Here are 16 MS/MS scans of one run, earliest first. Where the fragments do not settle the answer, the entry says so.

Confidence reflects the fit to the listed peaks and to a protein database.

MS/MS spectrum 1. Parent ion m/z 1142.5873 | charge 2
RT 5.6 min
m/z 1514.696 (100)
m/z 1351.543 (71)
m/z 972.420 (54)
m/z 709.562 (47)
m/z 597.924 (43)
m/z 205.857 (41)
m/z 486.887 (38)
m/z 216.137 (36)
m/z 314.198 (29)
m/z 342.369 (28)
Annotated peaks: nothing assigned
Plausible peptides: no peptide assigned

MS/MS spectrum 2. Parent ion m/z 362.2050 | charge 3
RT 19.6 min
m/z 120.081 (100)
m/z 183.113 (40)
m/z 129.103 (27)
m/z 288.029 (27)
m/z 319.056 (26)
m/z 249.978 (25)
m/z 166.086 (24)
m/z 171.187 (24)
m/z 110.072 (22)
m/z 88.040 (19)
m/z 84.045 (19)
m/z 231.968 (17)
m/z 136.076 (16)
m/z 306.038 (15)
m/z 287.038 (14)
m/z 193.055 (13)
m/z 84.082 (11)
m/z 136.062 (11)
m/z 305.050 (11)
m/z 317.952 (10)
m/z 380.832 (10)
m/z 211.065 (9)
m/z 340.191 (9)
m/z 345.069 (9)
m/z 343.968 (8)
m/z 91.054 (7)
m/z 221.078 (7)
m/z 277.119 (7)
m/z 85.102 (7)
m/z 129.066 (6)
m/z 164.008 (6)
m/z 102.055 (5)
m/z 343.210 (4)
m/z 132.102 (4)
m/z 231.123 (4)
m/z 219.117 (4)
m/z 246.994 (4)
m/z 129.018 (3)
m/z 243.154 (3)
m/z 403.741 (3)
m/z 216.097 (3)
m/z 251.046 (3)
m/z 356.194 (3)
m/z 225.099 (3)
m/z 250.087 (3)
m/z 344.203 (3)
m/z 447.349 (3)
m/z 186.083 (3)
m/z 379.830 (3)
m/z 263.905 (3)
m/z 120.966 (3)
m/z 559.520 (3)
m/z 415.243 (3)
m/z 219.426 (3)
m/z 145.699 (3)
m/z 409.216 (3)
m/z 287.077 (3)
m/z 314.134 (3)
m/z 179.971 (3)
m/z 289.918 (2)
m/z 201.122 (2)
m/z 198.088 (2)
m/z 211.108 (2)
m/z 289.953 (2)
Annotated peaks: nothing assigned
Plausible peptides: no peptide assigned

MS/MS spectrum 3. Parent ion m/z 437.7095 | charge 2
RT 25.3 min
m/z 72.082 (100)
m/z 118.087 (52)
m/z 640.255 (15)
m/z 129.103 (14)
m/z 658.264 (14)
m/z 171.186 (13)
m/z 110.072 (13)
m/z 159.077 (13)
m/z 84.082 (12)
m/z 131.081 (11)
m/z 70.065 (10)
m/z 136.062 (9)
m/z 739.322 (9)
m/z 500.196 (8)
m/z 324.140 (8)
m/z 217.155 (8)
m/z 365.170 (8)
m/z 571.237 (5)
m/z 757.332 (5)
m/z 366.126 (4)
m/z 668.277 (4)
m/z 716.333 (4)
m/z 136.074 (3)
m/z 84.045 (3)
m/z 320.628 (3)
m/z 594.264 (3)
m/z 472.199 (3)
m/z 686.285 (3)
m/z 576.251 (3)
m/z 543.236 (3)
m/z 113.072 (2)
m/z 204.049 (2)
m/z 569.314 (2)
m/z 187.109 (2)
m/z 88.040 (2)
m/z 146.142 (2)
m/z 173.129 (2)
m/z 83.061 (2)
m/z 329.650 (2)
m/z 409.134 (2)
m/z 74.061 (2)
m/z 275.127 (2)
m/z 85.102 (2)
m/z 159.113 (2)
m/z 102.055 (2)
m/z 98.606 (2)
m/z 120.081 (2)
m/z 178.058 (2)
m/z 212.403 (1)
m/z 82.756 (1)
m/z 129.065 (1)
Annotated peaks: immonium V = 72.082, y(1) = 118.087, b(7)-H2O = 640.255, b(7) = 658.264, immonium H = 110.072, b(2) = 159.077, a(2) = 131.081, b(8)-H2O = 739.322, b(5) = 500.196, y(2) = 217.155, b(6) = 571.237, b(8) = 757.332, y(7) = 716.333, b(7)-H2O++ = 320.628, b(7)-CH4SO = 594.264, a(5) = 472.199, a(6) = 543.236, y(6) = 569.314, int SV = 187.109, int SV-CO = 159.113
Plausible peptides:
1. ASM[Oxidation]GHASVV	probable
Modifications: oxidation on M3
Calculated mass: 873.4015 Da
Protein: Ankyrin repeat domain-containing protein 50 (ANKRD50, Q9ULJ7)

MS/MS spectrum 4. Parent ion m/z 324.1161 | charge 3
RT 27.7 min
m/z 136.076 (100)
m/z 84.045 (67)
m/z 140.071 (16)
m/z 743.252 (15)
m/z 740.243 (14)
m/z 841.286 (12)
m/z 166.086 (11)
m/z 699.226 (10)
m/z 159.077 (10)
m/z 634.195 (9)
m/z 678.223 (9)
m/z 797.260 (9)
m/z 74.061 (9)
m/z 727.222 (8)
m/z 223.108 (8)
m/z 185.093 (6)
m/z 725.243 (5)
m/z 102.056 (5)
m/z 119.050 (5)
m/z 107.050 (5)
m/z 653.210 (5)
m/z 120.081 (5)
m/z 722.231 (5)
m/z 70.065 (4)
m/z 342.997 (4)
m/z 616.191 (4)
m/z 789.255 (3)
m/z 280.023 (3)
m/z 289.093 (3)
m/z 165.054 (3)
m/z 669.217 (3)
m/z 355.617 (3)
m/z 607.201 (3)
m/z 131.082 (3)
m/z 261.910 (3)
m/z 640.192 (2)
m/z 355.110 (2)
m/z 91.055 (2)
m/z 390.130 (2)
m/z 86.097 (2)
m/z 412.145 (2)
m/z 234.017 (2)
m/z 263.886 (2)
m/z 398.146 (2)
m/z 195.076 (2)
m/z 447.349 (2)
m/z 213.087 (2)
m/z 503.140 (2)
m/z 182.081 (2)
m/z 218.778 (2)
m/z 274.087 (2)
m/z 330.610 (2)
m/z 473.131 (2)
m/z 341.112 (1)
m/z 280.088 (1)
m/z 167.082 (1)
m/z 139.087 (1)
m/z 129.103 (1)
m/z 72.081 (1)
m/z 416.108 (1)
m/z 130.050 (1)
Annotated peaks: nothing assigned
Plausible peptides: none found

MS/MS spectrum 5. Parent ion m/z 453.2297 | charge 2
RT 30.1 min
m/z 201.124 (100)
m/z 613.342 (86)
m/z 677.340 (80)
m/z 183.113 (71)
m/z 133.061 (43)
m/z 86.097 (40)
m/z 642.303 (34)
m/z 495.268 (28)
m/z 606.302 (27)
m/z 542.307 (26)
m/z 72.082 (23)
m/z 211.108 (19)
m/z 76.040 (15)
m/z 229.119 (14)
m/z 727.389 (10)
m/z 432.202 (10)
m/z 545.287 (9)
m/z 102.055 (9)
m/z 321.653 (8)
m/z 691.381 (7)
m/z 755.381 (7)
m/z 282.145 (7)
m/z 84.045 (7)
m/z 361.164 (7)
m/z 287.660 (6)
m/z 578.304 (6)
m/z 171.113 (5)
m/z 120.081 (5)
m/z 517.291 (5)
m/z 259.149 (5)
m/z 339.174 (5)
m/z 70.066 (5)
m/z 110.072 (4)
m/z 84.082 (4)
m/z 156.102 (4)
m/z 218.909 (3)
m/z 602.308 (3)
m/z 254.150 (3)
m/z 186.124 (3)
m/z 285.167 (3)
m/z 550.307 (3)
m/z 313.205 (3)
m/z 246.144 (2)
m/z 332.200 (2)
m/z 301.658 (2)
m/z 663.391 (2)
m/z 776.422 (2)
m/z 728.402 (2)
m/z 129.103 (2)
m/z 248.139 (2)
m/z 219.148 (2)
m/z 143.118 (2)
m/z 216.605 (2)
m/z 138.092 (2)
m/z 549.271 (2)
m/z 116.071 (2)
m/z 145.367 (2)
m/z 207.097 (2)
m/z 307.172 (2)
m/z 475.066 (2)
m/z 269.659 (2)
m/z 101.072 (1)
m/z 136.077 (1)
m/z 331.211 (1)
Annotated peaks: a(2) = 201.124, y(7)-CH4SO = 613.342, y(7) = 677.340, y(2) = 133.061, immonium L/I = 86.097, b(6)-H2O = 642.303, b(5)-H2O = 495.268, y(6) = 606.302, y(6)-CH4SO = 542.307, immonium V = 72.082, b(2)-H2O = 211.108, y(1) = 76.040, b(2) = 229.119, int AGRM[Oxidation] = 432.202, a(1) = 102.055, b(6)-H2O++ = 321.653, b(7)-H2O = 755.381, b(3)-H2O = 282.145, immonium E-H2O = 84.045, int GRM[Oxidation] = 361.164, int VA = 171.113, y(7)++ = 339.174, int AGR = 285.167, y(3) = 246.144, y(8) = 776.422, b(5)-H2O++ = 248.139, int VA-CO = 143.118, y(5) = 549.271, y(7)-CH4SO++ = 307.172
Plausible peptides:
1. EVAGRM[Oxidation]LGG	confident
Modifications: oxidation on M6
Calculated mass: 904.4437 Da
Protein: Ubiquitin-like FUBI-ribosomal protein eS30 fusion protein (FAU, P62861)

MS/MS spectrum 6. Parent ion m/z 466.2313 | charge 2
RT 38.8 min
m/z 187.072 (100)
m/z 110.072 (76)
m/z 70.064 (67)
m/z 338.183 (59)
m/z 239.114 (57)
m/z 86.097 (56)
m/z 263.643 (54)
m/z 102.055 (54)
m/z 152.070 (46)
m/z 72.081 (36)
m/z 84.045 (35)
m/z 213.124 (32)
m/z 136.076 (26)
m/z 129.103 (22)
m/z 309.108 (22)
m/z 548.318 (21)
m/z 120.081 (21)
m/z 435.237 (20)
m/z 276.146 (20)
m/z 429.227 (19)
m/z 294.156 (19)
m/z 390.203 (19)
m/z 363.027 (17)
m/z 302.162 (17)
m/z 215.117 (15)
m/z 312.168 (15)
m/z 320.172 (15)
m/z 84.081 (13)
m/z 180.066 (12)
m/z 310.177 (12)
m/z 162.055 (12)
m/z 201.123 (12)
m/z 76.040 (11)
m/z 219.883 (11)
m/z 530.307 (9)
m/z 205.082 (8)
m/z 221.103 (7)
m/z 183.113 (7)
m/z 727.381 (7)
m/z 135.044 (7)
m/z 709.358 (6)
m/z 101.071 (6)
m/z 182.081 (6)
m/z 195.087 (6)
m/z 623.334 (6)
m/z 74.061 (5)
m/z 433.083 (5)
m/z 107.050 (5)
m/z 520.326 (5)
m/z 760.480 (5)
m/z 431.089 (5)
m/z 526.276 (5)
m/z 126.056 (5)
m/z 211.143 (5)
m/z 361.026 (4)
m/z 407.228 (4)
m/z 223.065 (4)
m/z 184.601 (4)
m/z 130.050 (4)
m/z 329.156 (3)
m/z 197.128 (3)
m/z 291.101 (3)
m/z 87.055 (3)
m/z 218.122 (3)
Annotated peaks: nothing assigned
Plausible peptides: none found

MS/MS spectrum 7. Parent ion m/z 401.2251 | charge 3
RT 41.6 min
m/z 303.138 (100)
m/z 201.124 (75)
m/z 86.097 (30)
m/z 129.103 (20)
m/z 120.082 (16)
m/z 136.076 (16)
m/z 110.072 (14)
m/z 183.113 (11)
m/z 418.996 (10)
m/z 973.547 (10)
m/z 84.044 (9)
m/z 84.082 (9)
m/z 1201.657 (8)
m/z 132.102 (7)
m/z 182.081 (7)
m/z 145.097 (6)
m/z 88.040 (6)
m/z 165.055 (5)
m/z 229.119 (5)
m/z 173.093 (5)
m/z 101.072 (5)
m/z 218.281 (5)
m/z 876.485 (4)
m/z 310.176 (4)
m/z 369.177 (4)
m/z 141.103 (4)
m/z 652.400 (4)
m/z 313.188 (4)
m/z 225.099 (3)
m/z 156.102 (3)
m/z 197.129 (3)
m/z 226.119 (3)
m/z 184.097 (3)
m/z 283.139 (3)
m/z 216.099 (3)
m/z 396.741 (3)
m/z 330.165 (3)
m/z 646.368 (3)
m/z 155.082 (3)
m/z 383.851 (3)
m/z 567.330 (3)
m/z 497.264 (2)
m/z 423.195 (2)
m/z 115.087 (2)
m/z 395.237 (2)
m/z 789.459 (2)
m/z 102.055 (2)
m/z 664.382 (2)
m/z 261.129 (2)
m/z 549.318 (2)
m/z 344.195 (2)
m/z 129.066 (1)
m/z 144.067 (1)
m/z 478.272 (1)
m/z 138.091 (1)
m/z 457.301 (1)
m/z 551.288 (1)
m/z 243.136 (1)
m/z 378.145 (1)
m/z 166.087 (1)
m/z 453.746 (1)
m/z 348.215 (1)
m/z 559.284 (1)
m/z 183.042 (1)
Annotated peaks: a(2) = 201.124, immonium L/I = 86.097, immonium Y = 136.076, immonium H = 110.072, y(8) = 973.547, immonium K-NH3 = 84.082, parent = 1201.657, y(1) = 182.081, a(1) = 88.040, b(2) = 229.119, y(7) = 876.485, y(2) = 310.176, y(5) = 652.400, int PSHT = 423.195, y(6)++ = 395.237, y(6) = 789.459, int PSHTKI = 664.382, y(8)-H2O++ = 478.272
Plausible peptides:
1. DLPSHTKIKY	confident
Modifications: none
Calculated mass: 1200.6503 Da
Protein: Spliceosome-associated protein CWC15 homolog (CWC15, Q9P013)

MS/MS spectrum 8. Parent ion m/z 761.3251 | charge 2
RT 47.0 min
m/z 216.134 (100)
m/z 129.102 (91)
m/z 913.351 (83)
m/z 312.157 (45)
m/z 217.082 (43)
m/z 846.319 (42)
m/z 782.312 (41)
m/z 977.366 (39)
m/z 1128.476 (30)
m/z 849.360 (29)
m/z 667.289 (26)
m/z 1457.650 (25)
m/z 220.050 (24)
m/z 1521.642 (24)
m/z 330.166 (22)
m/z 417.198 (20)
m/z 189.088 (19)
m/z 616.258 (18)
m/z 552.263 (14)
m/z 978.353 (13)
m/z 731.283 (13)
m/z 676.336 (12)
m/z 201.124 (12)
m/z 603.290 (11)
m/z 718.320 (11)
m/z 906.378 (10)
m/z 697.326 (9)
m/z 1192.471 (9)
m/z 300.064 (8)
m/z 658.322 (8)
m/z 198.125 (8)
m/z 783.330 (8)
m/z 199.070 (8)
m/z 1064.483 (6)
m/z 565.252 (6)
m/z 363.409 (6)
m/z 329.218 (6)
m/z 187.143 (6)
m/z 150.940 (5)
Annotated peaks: nothing assigned
Plausible peptides: none found

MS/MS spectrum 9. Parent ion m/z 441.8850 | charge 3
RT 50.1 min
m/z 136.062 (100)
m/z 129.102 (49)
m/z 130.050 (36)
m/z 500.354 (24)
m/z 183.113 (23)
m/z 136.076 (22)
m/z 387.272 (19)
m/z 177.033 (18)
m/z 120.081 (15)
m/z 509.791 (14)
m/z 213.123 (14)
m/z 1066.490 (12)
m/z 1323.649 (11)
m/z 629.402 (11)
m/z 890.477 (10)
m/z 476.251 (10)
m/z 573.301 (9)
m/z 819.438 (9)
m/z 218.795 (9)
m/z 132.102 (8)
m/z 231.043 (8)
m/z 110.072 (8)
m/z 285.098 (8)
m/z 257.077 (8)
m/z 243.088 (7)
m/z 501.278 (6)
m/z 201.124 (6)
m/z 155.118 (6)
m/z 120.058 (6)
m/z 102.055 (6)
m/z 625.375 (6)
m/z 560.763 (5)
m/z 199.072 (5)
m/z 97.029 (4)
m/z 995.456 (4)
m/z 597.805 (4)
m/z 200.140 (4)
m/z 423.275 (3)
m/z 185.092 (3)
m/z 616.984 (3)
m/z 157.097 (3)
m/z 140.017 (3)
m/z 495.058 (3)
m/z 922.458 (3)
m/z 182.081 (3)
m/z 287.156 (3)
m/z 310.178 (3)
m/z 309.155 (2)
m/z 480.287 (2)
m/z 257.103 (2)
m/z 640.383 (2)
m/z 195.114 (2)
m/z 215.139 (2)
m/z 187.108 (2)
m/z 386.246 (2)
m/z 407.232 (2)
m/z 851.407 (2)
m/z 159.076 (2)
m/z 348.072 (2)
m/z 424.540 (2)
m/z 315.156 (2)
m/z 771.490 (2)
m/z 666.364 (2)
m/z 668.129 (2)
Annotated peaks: nothing assigned
Plausible peptides: unidentified

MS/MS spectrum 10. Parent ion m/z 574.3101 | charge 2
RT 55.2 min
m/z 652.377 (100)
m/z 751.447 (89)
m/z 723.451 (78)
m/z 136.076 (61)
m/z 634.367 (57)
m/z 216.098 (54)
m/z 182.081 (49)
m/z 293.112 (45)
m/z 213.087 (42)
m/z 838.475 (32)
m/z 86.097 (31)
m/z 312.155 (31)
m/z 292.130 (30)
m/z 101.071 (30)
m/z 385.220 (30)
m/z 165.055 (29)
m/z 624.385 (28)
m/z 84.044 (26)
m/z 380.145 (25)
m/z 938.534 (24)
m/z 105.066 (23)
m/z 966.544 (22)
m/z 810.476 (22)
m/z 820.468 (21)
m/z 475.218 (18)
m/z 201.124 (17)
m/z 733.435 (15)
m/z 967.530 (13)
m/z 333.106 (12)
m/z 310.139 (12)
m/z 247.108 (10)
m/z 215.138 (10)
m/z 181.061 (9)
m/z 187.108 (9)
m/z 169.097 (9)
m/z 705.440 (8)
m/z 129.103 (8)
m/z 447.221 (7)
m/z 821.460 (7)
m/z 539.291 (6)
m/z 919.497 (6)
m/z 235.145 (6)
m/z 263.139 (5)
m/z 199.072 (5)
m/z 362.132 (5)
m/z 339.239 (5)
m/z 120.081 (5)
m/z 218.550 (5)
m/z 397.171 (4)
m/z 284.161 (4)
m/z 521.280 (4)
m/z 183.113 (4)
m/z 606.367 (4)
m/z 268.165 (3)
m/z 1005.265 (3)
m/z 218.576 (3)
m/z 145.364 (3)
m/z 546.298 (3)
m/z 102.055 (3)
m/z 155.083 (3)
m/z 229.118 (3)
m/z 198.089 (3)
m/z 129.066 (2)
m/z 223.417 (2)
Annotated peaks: nothing assigned
Plausible peptides: unidentified

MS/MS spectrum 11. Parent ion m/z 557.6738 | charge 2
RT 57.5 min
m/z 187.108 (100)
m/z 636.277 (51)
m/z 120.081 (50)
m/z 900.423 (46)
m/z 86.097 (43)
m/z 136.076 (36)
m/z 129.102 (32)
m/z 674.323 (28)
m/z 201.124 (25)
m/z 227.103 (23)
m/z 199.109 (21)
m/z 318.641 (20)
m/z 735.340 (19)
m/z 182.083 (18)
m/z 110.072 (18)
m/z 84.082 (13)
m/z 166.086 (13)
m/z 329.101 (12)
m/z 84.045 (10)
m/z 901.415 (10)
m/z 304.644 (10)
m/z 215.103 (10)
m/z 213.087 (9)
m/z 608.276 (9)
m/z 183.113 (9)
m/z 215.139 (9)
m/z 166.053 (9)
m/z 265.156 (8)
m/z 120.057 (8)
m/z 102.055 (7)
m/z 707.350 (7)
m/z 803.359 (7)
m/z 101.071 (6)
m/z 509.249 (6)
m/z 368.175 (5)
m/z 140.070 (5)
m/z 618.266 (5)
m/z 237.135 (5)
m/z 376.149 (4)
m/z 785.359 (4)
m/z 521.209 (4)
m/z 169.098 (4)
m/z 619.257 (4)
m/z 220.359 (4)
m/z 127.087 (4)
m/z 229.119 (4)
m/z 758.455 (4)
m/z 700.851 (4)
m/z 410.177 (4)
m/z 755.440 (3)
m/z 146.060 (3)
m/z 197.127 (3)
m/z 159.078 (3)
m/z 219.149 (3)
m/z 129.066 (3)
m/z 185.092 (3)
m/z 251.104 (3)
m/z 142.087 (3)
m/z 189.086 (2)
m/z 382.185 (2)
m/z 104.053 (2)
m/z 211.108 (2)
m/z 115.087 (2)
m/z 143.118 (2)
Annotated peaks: nothing assigned
Plausible peptides: unidentified

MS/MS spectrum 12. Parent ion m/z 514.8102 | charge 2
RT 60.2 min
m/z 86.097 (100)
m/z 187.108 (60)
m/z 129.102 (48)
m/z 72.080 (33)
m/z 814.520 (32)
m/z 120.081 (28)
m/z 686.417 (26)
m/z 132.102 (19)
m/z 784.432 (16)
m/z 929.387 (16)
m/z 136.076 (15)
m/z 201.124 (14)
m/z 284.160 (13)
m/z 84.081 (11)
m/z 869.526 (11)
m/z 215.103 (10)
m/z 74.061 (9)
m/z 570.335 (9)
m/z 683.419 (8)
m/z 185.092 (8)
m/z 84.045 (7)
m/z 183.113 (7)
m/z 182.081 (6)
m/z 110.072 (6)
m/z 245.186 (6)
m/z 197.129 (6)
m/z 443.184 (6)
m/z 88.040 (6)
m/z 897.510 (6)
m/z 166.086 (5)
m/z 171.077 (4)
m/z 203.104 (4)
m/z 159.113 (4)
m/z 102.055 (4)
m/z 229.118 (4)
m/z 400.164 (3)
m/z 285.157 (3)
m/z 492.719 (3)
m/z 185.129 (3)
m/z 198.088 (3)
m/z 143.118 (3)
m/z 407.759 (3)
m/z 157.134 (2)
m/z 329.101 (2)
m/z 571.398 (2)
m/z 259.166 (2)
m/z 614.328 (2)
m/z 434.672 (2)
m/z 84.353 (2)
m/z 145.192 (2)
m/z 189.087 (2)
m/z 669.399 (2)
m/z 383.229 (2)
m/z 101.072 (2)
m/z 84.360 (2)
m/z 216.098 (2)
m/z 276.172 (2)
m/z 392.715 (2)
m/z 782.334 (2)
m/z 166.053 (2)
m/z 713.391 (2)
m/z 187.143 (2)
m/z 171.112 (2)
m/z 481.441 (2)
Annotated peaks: immonium L/I = 86.097, a(2) = 187.108, immonium V = 72.080, y(7) = 814.520, y(6) = 686.417, y(1) = 132.102, b(7) = 784.432, immonium K-NH3 = 84.081, a(8) = 869.526, b(2) = 215.103, y(2) = 245.186, a(1) = 88.040, b(8) = 897.510, int AI = 185.129, int VA-CO = 143.118, y(7)++ = 407.759, int AI-CO = 157.134, y(5) = 571.398, b(5) = 614.328, y(6)-NH3 = 669.399, b(7)++ = 392.715, b(6) = 713.391, int VA = 171.112
Plausible peptides:
1. DVKDRVAIL	probable
Modifications: none
Calculated mass: 1027.6026 Da

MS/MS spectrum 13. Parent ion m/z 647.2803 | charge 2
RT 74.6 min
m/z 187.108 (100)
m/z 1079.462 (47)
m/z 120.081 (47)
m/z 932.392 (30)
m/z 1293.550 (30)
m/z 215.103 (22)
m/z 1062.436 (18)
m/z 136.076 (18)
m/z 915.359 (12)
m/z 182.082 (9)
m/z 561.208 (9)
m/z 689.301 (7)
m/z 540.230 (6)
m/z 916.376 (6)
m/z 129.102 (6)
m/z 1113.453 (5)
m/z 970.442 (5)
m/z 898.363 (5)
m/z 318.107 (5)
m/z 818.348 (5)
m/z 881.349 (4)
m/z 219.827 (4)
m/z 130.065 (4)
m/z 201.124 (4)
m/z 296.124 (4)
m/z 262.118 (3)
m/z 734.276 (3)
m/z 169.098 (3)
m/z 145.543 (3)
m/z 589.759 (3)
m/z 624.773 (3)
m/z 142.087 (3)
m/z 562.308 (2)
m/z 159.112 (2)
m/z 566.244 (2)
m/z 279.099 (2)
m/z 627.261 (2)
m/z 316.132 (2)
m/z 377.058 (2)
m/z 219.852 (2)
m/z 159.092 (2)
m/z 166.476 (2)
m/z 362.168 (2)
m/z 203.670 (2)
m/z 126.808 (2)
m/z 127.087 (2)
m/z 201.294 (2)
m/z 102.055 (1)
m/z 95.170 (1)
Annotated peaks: nothing assigned
Plausible peptides: none found

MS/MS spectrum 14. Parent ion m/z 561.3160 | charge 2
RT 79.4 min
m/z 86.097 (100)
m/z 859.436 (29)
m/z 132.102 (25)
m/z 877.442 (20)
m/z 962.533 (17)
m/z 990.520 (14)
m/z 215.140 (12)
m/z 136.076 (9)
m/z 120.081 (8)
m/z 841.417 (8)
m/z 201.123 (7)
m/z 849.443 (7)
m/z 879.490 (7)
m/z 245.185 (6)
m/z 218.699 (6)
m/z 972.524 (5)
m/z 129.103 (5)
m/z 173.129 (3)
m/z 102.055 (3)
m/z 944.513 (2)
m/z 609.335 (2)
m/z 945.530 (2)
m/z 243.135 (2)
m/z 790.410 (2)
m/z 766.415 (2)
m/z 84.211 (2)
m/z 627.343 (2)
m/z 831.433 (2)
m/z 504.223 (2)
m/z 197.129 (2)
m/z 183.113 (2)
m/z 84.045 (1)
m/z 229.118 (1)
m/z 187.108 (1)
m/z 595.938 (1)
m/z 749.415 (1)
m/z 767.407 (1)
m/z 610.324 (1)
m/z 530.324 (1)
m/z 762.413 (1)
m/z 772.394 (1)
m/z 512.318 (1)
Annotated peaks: immonium L/I = 86.097, b(7)-H2O = 859.436, y(1) = 132.102, b(7) = 877.442, a(8) = 962.533, b(8) = 990.520, a(2) = 215.140, immonium Y = 136.076, int SL = 201.123, a(7) = 849.443, y(7) = 879.490, y(2) = 245.185, b(8)-H2O = 972.524, int SL-CO = 173.129, a(1) = 102.055, b(5)-H2O = 609.335, b(2) = 243.135, b(6) = 790.410, y(6) = 766.415, b(5) = 627.343, int SL-H2O = 183.113, immonium E-H2O = 84.045, b(5)-NH3 = 610.324, a(6) = 762.413, b(6)-H2O = 772.394, b(4) = 512.318
Plausible peptides:
1. EIIRDYSLL	confident
Modifications: none
Calculated mass: 1120.6128 Da
Protein: Nucleolar pre-ribosomal-associated protein 1 (URB1, O60287)

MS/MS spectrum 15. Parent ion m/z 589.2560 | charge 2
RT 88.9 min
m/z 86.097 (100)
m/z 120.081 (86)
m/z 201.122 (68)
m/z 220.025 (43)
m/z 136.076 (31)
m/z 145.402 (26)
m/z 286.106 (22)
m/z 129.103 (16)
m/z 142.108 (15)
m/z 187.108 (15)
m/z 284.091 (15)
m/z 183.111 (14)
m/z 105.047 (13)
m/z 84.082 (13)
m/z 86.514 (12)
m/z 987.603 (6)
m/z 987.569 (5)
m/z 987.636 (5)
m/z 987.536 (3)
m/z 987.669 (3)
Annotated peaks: nothing assigned
Plausible peptides: unassigned

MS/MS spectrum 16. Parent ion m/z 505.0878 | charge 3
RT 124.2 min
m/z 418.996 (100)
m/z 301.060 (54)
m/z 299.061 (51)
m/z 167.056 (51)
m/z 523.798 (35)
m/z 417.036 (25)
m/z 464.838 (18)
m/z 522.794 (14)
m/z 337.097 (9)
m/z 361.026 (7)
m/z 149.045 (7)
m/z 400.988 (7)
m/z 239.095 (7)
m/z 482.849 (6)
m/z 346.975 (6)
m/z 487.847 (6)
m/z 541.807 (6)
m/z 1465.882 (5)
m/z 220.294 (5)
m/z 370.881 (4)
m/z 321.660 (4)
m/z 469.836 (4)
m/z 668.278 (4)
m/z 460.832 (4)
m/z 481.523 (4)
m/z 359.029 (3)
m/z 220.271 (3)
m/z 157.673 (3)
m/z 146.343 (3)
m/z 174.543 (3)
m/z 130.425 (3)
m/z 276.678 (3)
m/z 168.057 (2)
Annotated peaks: nothing assigned
Plausible peptides: no confident match

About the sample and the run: In terms of species, the sample is from Homo sapiens. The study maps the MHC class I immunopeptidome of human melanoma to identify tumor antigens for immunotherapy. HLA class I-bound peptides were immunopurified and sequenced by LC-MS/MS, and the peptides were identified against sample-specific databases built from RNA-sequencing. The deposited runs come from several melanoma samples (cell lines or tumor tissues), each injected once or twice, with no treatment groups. The sample: extract: MHC class I immunoprecipitated peptides. Sample preparation did not include digestion with a protease. Mass spectrometer used: orbitrap.